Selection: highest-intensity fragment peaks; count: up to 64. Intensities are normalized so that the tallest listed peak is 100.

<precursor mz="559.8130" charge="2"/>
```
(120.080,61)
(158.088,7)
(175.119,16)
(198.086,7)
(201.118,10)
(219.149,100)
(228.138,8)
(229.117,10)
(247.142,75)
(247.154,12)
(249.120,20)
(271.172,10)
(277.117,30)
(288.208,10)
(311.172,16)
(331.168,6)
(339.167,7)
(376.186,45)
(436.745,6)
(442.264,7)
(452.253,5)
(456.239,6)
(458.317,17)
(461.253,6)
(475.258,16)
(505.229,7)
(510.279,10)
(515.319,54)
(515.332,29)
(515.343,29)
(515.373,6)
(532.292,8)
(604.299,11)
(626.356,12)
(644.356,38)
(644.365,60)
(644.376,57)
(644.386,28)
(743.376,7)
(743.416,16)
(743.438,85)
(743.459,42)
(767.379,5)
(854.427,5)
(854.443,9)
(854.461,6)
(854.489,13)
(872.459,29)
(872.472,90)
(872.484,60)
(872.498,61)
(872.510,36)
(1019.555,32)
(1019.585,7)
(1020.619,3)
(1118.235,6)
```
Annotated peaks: immonium F (120.080); y1 (175.119); a2 (219.149); int EV (229.117); b2 (247.142); y2-NH3 (271.172); int FE (277.117); y2 (288.208); b3 (376.186); y8(2+) (436.745); y4 (458.317); b4 (475.258); int FEVE (505.229); y9(2+) (510.279); y5 (515.332); b5 (604.299); y6-H2O (626.356); y6 (644.376); y7 (743.438); y8-H2O (854.461); y8 (872.484); y9 (1019.555)
Best match: VFEVEGGIIR [very strong, 99%]
Modifications: none
Monoisotopic mass: 1117.6132 Da
Observed mass: 1117.611 Da
Order not fixed by the main ion series: G7-I8

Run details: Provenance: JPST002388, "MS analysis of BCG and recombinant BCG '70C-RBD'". The sample: organism: Mycobacterium bovis BCG; medium: Sauton medium; extract: SDS-PAGE gel band, in-gel trypsin digest. Digestion of the proteins employed trypsin. The instrument in this experiment was TripleTOF 5600.